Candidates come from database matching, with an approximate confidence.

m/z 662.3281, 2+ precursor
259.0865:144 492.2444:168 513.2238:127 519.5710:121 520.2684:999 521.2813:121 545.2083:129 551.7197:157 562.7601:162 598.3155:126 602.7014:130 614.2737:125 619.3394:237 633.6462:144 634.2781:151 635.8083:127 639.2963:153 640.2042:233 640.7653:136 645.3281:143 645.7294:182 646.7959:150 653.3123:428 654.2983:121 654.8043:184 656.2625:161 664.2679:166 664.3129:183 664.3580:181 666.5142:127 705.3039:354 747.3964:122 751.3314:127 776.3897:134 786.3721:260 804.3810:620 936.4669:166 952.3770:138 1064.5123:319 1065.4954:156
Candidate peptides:
* KMESTGAVPEFK (90%)
Modified residues: none | Molecular formula: C58H94N14O19S | Monoisotopic mass: 1322.6540 Da | Precursor error: -9.4 ppm | Cleavages seen: 5 of 11 | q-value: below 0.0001
Peak assignments: 520.2684 y4, 619.3394 y5, 634.2781 b6, 653.3123 precursor-H2O(2+), 747.3964 y7, 776.3897 a8, 786.3721 b8-H2O, 804.3810 b8, 1064.5123 y10

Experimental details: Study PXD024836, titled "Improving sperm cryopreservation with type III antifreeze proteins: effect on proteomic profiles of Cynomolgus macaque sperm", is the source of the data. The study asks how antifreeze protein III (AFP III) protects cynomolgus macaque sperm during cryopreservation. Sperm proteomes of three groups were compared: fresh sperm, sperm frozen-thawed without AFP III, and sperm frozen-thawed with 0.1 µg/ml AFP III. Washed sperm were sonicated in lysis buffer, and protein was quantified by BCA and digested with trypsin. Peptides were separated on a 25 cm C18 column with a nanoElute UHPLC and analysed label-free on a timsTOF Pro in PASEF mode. Protein cleavage by trypsin. MS used: timsTOF Pro.